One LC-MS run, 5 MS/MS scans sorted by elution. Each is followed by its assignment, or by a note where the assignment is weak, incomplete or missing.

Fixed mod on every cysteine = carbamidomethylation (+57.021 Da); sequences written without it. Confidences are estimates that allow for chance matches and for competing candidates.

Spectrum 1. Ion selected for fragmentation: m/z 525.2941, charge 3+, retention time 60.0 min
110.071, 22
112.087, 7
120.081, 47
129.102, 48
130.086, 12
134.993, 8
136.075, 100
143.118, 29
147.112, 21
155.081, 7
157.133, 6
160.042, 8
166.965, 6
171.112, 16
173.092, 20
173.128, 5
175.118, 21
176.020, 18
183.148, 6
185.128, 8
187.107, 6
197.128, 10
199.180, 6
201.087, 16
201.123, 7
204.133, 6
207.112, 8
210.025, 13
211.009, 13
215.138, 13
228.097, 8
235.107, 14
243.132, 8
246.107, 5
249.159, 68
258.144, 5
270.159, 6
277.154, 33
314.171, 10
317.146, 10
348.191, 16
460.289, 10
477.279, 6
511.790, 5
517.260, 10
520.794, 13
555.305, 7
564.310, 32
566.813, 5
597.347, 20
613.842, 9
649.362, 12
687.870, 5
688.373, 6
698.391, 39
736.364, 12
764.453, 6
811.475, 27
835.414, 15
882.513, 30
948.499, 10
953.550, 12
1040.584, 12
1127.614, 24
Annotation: 175.118 [y1+ +R]; 460.289 [y4+ +TLA]; 597.347 [y5+ +H]; 698.391 [y6+ +T]; 811.475 [y7+ +L]; 882.513 [y8+ +A]; 953.550 [y9+ +A]; 477.279 [y9++]; 1040.584 [y10+ +S]; 520.794 [y10++]; 1127.614 [y11+ +S]; 564.310 [y11++]; 613.842 [y12++ +V]; 649.362 [y13++ +A]; 277.154 [b2+ +LY]; 348.191 [b3+ +A]; 511.790 [y10-H2O++]; 555.305 [y11-H2O++]; 249.159 [a2+]; 143.118 [int AV-CO]; 157.133 [int AL-CO]; 171.112 [int AV]; 185.128 [int AL]; 187.107 [int VS]; 197.128 [int LT-H2O]; 207.112 [int YA-CO]; 215.138 [int LT]; 228.097 [int SSA-H2O]; 235.107 [int YA]; 246.107 [int SSA]; 258.144 [int AVS]; 317.146 [int SSAA]; 110.071 [H immonium]; 112.087 [R-NH3 immonium]; 136.075 [Y immonium]
Candidates:
- LYAVSSAALTHTLAR (confidence 99%)
Observed mass: 1572.860 Da

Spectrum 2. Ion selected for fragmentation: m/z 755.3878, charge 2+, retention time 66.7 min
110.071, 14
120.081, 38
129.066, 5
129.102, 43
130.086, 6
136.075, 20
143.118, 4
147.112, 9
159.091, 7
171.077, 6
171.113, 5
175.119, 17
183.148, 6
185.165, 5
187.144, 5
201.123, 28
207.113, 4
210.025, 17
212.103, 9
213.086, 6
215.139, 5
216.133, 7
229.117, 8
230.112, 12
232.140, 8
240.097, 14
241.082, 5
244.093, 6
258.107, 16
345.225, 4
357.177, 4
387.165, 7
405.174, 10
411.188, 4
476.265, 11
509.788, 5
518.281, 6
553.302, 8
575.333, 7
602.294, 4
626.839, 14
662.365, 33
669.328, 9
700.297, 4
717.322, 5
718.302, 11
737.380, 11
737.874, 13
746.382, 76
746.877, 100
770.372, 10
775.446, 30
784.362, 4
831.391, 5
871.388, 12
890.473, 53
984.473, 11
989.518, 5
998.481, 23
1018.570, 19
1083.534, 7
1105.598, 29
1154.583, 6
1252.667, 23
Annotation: 175.119 [y1+ +R]; 232.140 [y2+ +G]; 345.225 [y3+ +L]; 476.265 [y4+ +M]; 575.333 [y5+ +V]; 662.365 [y6+ +S]; 775.446 [y7+ +I]; 890.473 [y8+ +N[+0.9840]]; 1018.570 [y9+ +K]; 509.788 [y9++]; 1105.598 [y10+ +S]; 553.302 [y10++]; 1252.667 [y11+ +F]; 626.839 [y11++]; 258.107 [b2+ +QE]; 405.174 [b3+ +F]; 240.097 [b2-H2O+]; 241.082 [b2-NH3+]; 387.165 [b3-H2O+]; 602.294 [b5-H2O+]; 717.322 [b6-H2O+]; 718.302 [b6-NH3+]; 831.391 [b7-NH3+]; 230.112 [a2+]; 746.382 [precursor-H2O++]; 746.877 [precursor-NH3++]; 143.118 [int LG-CO]; 171.113 [int LG]; 201.123 [int IS]; 216.133 [int SK]; 229.117 [int N[+0.9840]I]; 120.081 [F immonium]
Candidates:
- QEFSKN[+0.9840]ISVMLGR (confidence 99%)
Observed mass: 1508.761 Da

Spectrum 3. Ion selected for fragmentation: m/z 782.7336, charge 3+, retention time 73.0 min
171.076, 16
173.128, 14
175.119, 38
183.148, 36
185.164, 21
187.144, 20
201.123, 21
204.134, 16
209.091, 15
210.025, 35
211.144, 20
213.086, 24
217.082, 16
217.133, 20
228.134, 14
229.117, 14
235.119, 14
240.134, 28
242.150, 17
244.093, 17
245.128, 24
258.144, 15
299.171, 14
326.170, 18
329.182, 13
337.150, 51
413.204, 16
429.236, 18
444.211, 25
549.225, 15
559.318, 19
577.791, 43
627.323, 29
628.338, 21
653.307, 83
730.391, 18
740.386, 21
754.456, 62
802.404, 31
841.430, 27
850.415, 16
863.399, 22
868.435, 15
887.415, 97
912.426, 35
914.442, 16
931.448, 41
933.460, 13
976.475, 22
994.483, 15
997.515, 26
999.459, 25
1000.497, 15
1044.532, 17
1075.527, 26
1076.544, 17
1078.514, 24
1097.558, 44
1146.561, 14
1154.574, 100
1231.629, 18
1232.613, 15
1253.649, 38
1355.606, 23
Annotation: 175.119 [y1+ +R]; 235.119 [y3++ +YM]; 653.307 [y5+ +PS]; 887.415 [y7+ +PH]; 444.211 [y7++]; 1000.497 [y8+ +L]; 1097.558 [y9+ +P]; 1154.574 [y10+ +G]; 577.791 [y10++]; 1253.649 [y11+ +V]; 627.323 [y11++]; 841.430 [y15++]; 994.483 [b9+]; 209.091 [b2-NH3+]; 337.150 [b3-NH3+]; 549.225 [b5-NH3+]; 976.475 [b9-H2O+]; 1075.527 [b10-H2O+]; 1231.629 [b12-H2O+]; 1232.613 [b12-NH3+]; 183.148 [int PL-CO]; 211.144 [int PL]; 213.086 [int PN[+0.9840]]; 217.082 [int SE]; 429.236 [int VSEL]
Candidates:
- QPQPN[+0.9840]VSELVVGPLPHPSYMR (confidence 40%)
- Q[+0.9840]PQPNVSELVVGPLPHPSYMR (confidence 30%)
- QPQ[+0.9840]PNVSELVVGPLPHPSYMR (confidence 25%)
Too few site-determining ions to place the modification firmly.
Observed mass: 2345.179 Da

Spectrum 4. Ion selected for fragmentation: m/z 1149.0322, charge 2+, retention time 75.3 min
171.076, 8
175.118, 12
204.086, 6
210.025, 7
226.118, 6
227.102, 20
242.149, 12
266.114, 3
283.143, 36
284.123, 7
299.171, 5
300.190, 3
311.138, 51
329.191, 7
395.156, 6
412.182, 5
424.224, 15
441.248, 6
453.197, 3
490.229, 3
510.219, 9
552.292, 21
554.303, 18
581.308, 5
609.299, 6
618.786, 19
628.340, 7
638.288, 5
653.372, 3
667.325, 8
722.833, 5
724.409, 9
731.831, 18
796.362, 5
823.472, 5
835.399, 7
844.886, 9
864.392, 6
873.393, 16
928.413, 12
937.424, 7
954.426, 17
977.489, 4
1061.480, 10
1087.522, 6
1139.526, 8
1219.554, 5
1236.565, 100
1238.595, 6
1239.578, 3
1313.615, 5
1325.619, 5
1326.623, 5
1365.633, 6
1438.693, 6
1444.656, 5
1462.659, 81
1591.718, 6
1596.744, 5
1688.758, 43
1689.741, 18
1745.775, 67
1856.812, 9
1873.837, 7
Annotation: 667.325 [y5+]; 796.362 [y6+ +E]; 954.426 [y8+ +GT]; 1139.526 [y10+ +GQ]; 1236.565 [y11+ +P]; 618.786 [y11++]; 1365.633 [y12+ +E]; 1462.659 [y13+ +P]; 731.831 [y13++]; 1591.718 [y14+ +E]; 1688.758 [y15+ +P]; 844.886 [y15++]; 873.393 [y16++ +G]; 1873.837 [y17+ +Q]; 937.424 [y17++]; 311.138 [b2+ +FY]; 424.224 [b3+ +L]; 552.292 [b4+ +Q]; 609.299 [b5+ +G]; 835.399 [b7+ +PE]; 1061.480 [b9+ +PE]; 1745.775 [b16+]; 1219.554 [y11-NH3+]; 1444.656 [y13-H2O+]; 722.833 [y13-H2O++]; 864.392 [y16-H2O++]; 1856.812 [y17-NH3+]; 928.413 [y17-H2O++]; 1325.619 [b12-H2O+]; 1326.623 [b12-NH3+]; 283.143 [a2+]; 581.308 [a5+]; 227.102 [int PE]; 242.149 [int LQ]; 266.114 [int GPE-H2O]; 284.123 [int GPE]; 299.171 [int LQG]; 412.182 [int QGPE]; 453.197 [int PEPE]
Candidates:
- FYLQGPEPEPGQGTEDRFVM (confidence 99%)
Observed mass: 2296.050 Da

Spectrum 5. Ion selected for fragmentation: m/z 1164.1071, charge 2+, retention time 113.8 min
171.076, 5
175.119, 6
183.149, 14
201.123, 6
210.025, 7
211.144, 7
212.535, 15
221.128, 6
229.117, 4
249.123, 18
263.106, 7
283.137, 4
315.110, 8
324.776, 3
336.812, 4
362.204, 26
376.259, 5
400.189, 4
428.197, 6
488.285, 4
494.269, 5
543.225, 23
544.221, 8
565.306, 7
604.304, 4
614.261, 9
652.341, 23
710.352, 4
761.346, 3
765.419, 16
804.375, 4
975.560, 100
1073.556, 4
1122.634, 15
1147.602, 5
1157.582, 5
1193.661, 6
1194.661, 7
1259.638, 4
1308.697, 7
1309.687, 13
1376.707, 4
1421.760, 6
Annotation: 175.119 [y1+ +R]; 494.269 [y4+ +YVG]; 565.306 [y5+ +A]; 652.341 [y6+ +S]; 765.419 [y7+ +L]; 975.560 [y9+ +PL]; 1122.634 [y10+ +F]; 1193.661 [y11+ +A]; 1308.697 [y12+ +D]; 1421.760 [y13+ +L]; 183.149 [int PL-CO]; 201.123 [int LS]; 211.144 [int PL]; 229.117 [int EV]; 315.110 [int PGC]; 428.197 [int PGCL]; 543.225 [int PGCLD]; 614.261 [int PGCLDA]; 1194.661 [y11+ 13C]
Candidates:
- [+42.0106]-HEVLAPGCLDAFPLLSAYVGR (confidence 90%)
Observed mass: 2326.200 Da

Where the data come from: The biological source of the sample is Homo sapiens. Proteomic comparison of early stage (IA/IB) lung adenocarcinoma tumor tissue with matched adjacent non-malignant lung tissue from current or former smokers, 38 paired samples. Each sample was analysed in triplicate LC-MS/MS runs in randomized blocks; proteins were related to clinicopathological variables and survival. Recorded for this sample: material: lung tissue; clinical group: lung adenocarcinoma tumor; method: nanoLC-MS/MS, Q Exactive Plus, data-dependent, label-free. Frag. method: HCD.